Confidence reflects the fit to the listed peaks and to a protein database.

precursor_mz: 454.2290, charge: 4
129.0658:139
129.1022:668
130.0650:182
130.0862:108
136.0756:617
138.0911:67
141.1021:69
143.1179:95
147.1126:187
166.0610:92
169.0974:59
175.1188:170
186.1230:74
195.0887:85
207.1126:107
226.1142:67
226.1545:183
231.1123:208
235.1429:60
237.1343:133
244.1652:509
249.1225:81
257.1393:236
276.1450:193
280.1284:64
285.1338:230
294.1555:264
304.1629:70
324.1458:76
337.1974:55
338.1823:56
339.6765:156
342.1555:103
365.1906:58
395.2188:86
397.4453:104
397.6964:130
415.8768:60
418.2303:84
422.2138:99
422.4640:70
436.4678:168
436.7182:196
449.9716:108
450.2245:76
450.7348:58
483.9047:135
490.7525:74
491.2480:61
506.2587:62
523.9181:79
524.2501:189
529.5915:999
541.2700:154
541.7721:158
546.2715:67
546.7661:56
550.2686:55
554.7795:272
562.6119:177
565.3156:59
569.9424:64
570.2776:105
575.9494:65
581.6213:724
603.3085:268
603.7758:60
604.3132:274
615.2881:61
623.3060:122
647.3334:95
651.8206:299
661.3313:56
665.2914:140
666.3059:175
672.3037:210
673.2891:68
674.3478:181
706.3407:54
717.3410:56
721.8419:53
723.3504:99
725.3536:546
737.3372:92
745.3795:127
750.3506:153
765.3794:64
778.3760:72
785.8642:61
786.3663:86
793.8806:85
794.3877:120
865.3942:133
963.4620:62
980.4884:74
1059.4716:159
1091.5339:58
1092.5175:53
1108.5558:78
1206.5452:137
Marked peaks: 147.11 [y(1) +K], 244.17 [y(2) +P], 723.35 [y(5) +YW[Oxidation]N], 980.49 [y(7) +TR], 490.75 [y(7)^2], 1108.56 [y(8) +Q], 554.78 [y(8)^2], 623.31 [y(9)^2 +H], 415.88 [y(9)^3], 651.82 [y(10)^2 +G], 725.35 [y(11)^2 +F], 483.90 [y(11)^3], 793.88 [y(12)^2 +H], 529.59 [y(12)^3], 397.45 [y(12)^4], 562.61 [y(13)^3 +V], 422.21 [y(13)^4], 581.62 [y(14)^3 +G], 436.47 [y(14)^4], 129.07 [b(2) +AG], 365.19 [b(4) +VH], 706.34 [b(7) +FGH], 1091.53 [b(10) +QTR], 546.27 [b(10)^2], 785.86 [b(13)^2 +YW[Oxidation]N], 524.25 [b(13)^3], 129.10 [y(1)-H2O], 130.09 [y(1)-NH3], 226.15 [y(2)-H2O], 963.46 [y(7)-NH3], 276.15 [b(6)-H2O^2], 337.20 [a(4)], 449.97 [prec-NH3^4], 195.09 [internal GH], 237.13 [internal VH], 257.14 [internal HF-CO], 285.13 [internal HF], 294.16 [internal GVH], 342.16 [internal HFG], 136.08 [immonium Y], 397.70 [y(12)^4 13C], 422.46 [y(13)^4 13C], 436.72 [y(14)^4 13C], 450.22 [prec-NH3^4 13C], 786.37 [b(13)^2 13C], 794.39 [y(12)^2 13C]
Best candidate: AGVHFGHQTRYW[Oxidation]NPK
Conf.: favoured, 70%
Precursor neutral mass: 1812.887 Da

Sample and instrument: Experimental condition: method: data-dependent acquisition. Proteins were cut into peptides with trypsin. For these spectra the fragmentation method was HCD.